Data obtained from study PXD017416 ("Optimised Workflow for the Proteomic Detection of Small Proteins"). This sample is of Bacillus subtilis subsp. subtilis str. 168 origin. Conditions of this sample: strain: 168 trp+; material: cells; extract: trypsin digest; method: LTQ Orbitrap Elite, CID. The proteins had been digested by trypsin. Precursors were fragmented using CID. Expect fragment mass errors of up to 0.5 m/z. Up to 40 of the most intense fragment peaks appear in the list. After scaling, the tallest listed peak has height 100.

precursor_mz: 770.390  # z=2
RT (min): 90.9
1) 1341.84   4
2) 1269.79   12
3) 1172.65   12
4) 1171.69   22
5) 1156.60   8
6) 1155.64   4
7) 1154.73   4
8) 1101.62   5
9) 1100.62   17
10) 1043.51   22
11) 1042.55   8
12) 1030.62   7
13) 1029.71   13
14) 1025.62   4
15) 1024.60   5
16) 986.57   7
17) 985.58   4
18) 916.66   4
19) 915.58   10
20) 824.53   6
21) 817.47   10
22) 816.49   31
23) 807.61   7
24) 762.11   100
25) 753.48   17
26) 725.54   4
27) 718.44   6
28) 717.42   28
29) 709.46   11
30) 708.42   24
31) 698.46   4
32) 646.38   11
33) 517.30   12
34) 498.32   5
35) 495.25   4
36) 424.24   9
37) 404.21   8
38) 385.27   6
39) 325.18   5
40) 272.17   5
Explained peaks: y6 698.46, y9 +GTE 985.58, y10 +G 1042.55, b2 +(+57.02)-TI 272.17, b3 +L 385.27, b4 +I 498.32, y5-H2O 517.30, y10-H2O 1024.60, b8-H2O 824.53
Top hit: (+57.02)-TILIGGTEYAGEMK, weak, 40%